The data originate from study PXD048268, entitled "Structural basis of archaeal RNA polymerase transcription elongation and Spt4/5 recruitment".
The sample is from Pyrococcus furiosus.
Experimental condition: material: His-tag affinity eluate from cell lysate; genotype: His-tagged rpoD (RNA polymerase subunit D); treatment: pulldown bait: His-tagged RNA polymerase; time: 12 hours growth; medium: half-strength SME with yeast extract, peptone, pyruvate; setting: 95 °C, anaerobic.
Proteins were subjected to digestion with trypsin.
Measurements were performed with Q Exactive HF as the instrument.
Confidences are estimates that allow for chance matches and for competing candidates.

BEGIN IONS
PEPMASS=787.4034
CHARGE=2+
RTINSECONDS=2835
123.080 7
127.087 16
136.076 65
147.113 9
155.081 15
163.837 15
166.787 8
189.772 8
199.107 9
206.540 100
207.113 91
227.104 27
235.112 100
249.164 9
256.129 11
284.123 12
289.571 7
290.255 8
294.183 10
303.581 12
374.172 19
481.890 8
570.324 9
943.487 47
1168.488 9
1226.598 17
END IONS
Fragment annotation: 147.113 = y(1), 294.183 = y(2), 570.324 = y(4), 943.487 = y(7), 1226.598 = y(10), 235.112 = b(2), 207.113 = a(2), 127.087 = int. GP-28, 155.081 = int. GP, 199.107 = int. PE-28, 227.104 = int. PE, 284.123 = int. GPE, 374.172 = int. PEF, 136.076 = Y immonium
Candidate peptides:
- AYIGPEPEFYLFK (near certain)
Theoretical neutral mass: 1572.7864 Da
Error: +3.7 ppm
Explained intensity: 69%
Cleavages seen: 6 of 12
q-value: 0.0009
Protein's organism: Pyrococcus furiosus
Precursor neutral mass: 1572.792 Da